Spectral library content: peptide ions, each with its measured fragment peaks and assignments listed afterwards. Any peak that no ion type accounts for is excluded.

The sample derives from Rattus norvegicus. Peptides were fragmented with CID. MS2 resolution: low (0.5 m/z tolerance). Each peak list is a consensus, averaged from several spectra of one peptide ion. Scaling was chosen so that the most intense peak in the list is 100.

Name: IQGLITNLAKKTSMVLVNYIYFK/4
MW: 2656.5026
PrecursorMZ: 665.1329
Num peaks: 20
242.20 4 b2
457.30 8 y3
458.40 2 y3 isotope
570.30 9 y4
571.50 9 b16+++
604.60 21 b17+++
642.60 12 b18+++
697.10 9 b19+++
733.40 10 y5
740.40 5 b7
741.50 2 b7 isotope
806.40 100 y21+++
847.40 29 y6
848.60 13 y6 isotope
853.40 2 b8
856.70 15 b16++
924.50 2 b9
946.40 11 y7
947.50 4 y7 isotope
1059.50 4 y8
Match confidence: very strong, 99%

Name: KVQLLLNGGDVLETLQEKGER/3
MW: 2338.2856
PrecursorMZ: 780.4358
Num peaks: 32
361.20 15 y3
469.30 8 b4
489.30 26 y4
582.40 20 b5
583.50 9 b5 isotope
601.70 11 y10++
618.40 21 y5
651.60 33 y11++
695.50 19 b6
737.30 18 y13++
740.80 8 b14++
746.30 32 y6
766.20 59 y14++
823.20 69 y15++
859.50 17 y7
860.50 11 y7 isotope
879.70 100 y16++
936.20 67 y17++
960.50 30 y8
961.50 15 y8 isotope
992.80 64 y18++
1038.60 21 b10
1056.80 59 y19++
1083.30 14 b20++
1089.40 32 y9
1090.50 13 y9 isotope
1106.30 60 y20++
1137.60 13 b11
1138.60 8 b11 isotope
1202.60 14 y10
1203.60 8 y10 isotope
1301.60 9 y11
Match confidence: very strong, 99%

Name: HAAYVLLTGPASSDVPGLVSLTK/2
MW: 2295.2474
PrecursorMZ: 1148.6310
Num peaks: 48
448.30 14 y4
542.40 10 b5
547.40 8 y5
655.50 19 b6
768.40 35 b7
769.50 12 b7 isotope
814.50 81 y8
815.50 26 y8 isotope
851.40 25 b8-H2O
852.60 8 b8-H2O isotope
869.50 61 b8
870.50 25 b8 isotope
908.40 25 b9-H2O
909.50 12 b9-H2O isotope
913.50 28 y9
914.50 12 y9 isotope
926.50 40 b9
927.50 15 b9 isotope
1010.60 8 y10-H2O
1016.20 7 b21-H2O++
1035.70 7 y21-H2O++
1094.50 17 b11
1095.60 12 b11 isotope
1097.60 10 y11-H2O
1115.50 30 y11
1181.60 11 b12
1202.60 13 y12
1203.60 9 y12 isotope
1370.60 74 y14
1371.60 42 y14 isotope
1383.50 18 b14
1384.70 11 b14 isotope
1409.90 7 y15-H2O
1427.70 100 y15
1428.70 56 y15 isotope
1464.60 12 b15-H2O
1465.70 7 b15-H2O isotope
1482.60 81 b15
1483.60 51 b15 isotope
1528.70 53 y16
1529.80 31 y16 isotope
1641.70 23 y17
1642.80 15 y17 isotope
1749.80 11 b18
1754.80 17 y18
1755.90 12 y18 isotope
1848.90 24 b19
1850.00 21 b19 isotope
Match confidence: very strong, 99%